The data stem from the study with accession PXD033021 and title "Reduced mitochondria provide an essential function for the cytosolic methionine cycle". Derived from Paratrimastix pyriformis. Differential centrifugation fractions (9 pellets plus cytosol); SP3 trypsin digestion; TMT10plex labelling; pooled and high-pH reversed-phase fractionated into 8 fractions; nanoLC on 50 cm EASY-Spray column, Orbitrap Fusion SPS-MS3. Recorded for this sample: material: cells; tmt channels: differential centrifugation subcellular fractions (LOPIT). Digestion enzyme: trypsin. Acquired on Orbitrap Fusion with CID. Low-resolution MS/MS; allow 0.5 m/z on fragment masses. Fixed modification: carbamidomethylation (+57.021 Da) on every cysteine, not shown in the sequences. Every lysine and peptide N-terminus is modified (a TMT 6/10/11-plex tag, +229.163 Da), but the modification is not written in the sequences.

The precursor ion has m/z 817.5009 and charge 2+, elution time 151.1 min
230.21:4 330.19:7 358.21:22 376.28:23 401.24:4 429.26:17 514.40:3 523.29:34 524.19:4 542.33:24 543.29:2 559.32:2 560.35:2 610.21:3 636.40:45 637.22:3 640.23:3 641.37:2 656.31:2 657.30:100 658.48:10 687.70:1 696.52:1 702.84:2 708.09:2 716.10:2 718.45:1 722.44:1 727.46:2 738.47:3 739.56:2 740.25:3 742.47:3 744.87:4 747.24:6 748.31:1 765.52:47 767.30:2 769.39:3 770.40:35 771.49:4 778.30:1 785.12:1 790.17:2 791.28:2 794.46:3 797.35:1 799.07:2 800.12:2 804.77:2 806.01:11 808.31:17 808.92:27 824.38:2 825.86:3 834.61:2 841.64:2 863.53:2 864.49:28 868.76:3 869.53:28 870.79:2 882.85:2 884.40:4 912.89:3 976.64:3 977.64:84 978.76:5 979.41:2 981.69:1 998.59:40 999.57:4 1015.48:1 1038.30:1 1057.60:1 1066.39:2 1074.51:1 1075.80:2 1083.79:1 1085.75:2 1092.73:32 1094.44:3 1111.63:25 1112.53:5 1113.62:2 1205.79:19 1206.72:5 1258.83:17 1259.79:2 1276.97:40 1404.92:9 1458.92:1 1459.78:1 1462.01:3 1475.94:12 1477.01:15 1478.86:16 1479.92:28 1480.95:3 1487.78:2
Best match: QALDLVELFK
Conf.: high
Next best: none in contention
Precursor error: +1.0 ppm
Matched intensity: 75%
Species: Paratrimastix pyriformis
Ions assigned: 330.19 is a1, 358.21 is b1, 376.28 is y1, 401.24 is a2, 429.26 is b2, 514.40 is a3, 523.29 is y2, 524.19 is y2 M+1, 542.33 is b3, 543.29 is b3 M+1, 636.40 is y3, 637.22 is y3 M+1, 640.23 is b4-NH3, 657.30 is b4, 658.48 is b4 M+1, 742.47 is a5, 765.52 is y4, 770.40 is b5, 771.49 is b5 M+1, 808.31 is parent-H2O^2, 864.49 is y5, 869.53 is b6, 977.64 is y6, 978.76 is y6 M+1, 998.59 is b7, 999.57 is b7 M+1, 1092.73 is y7, 1111.63 is b8, 1112.53 is b8 M+1, 1205.79 is y8, 1206.72 is y8 M+1, 1258.83 is b9 or y9-H2O, 1276.97 is y9